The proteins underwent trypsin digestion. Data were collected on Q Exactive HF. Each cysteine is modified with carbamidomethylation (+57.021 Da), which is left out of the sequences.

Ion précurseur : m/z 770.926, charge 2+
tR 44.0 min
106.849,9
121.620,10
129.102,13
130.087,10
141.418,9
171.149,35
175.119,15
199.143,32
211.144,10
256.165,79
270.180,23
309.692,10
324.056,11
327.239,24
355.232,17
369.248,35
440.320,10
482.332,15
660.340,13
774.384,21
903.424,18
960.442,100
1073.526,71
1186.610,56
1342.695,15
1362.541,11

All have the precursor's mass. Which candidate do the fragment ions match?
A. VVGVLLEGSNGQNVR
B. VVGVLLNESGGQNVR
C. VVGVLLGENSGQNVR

Answer: C
Matches among the b and y ions: 9 for A, 8 for B and 11 for C.

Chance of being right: 0.99
Interpreted peaks:
171.149,a_2
175.119,y_1
199.143,b_2
256.165,b_3
270.180,int GVL
327.239,a_4
355.232,b_4
369.248,int VGVL
660.340,y_6
774.384,y_7
903.424,y_8
960.442,y_9
1073.526,y_10
1186.610,y_11
1342.695,y_13